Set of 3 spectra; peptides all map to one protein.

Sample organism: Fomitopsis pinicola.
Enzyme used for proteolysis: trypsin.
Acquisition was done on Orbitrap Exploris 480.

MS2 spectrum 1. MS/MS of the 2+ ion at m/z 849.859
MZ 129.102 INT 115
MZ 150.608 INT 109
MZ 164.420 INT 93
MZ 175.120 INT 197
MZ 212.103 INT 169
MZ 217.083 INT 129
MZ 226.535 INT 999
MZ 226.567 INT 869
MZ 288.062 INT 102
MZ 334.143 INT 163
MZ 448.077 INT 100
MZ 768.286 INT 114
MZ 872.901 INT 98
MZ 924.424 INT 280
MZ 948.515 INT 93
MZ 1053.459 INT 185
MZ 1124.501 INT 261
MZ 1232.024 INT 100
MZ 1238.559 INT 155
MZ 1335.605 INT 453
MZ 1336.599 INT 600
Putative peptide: TDM(+15.99)PNAEFC(+57.02)AEIER (99%)
Fragment annotation: [(175.120, "y_1"), (924.424, "y_7"), (1053.459, "y_8"), (1124.501, "y_9"), (1238.559, "y_10"), (1335.605, "y_11"), (217.083, "b_2"), (1336.599, "y_11 isotope")]

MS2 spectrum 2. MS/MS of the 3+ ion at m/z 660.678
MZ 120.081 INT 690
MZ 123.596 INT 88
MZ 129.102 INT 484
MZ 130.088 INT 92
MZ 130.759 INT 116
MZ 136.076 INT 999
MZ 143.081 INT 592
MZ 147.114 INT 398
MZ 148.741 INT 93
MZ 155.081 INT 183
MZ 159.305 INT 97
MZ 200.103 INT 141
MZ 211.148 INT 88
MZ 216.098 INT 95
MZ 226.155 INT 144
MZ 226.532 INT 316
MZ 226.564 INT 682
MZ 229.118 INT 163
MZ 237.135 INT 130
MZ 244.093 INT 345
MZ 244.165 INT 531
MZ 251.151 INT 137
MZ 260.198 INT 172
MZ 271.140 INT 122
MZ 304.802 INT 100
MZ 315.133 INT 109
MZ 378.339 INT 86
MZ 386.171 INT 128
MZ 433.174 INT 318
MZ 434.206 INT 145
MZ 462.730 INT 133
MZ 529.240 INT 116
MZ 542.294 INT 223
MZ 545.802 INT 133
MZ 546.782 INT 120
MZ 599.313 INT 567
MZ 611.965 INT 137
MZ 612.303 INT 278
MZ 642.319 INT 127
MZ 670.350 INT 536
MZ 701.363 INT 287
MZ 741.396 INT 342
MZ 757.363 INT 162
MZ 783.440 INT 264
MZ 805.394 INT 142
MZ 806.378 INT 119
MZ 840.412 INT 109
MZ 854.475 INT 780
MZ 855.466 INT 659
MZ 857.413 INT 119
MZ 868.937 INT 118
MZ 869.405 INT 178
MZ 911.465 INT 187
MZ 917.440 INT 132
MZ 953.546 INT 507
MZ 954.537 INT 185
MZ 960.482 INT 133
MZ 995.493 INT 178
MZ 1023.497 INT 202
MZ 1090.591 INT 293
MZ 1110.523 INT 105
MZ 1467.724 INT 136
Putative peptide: AAQDLYDLHVALAGPSNPK (99%)
Fragment annotation: [(147.114, "y_1"), (244.165, "y_2"), (542.294, "y_5"), (599.313, "y_6"), (670.350, "y_7"), (783.440, "y_8"), (854.475, "y_9"), (953.546, "y_10"), (1090.591, "y_11"), (545.802, "y_11(2+)"), (741.396, "y_14(2+)"), (143.081, "b_2"), (271.140, "b_3"), (386.171, "b_4"), (868.937, "b_17(2+)"), (129.102, "y_1-H2O"), (130.088, "y_1-NH3"), (226.155, "y_2-H2O"), (155.081, "internal GP"), (200.103, "internal AQ"), (216.098, "internal QD-CO"), (229.118, "internal DL"), (237.135, "internal HV"), (244.093, "internal QD"), (251.151, "internal LH"), (529.240, "internal YDLH"), (136.076, "imm Y")]

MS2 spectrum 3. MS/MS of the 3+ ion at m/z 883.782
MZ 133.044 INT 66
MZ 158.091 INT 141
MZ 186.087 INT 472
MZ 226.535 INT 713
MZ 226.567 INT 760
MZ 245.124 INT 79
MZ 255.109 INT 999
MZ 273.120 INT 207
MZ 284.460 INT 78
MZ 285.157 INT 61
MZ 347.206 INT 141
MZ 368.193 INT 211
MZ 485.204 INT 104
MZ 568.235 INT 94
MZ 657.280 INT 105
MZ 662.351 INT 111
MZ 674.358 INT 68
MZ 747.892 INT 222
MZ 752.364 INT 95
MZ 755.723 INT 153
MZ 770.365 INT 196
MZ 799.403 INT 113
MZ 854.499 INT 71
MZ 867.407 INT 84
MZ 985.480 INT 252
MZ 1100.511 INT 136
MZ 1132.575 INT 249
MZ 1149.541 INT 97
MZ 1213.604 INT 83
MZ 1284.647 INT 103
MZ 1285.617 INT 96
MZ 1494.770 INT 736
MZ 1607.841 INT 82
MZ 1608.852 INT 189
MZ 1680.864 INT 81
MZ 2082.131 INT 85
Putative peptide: NASIPSDGQTALPIALDWHISDATR (99%)
Fragment annotation: [(347.206, "y_3"), (662.351, "y_6"), (799.403, "y_7"), (985.480, "y_8"), (1100.511, "y_9"), (1213.604, "y_10"), (1284.647, "y_11"), (1494.770, "y_13"), (747.892, "y_13(2+)"), (1607.841, "y_14"), (1132.575, "y_21(2+)"), (186.087, "b_2"), (273.120, "b_3"), (255.109, "b_3-H2O"), (368.193, "b_4-H2O"), (158.091, "a_2"), (245.124, "a_3"), (485.204, "internal PSDGQ")]

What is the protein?
Choline/carnitine acyltransferase domain-containing protein (FOMPIDRAFT_1117071, S8EDA4, Fomitopsis schrenkii).

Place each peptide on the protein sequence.
NASIPSDGQTALPIALDWHISDATR (366-390), TDMPNAEFCAEIER (597-610), AAQDLYDLHVALAGPSNPK (611-629).

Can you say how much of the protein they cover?
Sequence coverage is 9% (58 of 632 residues).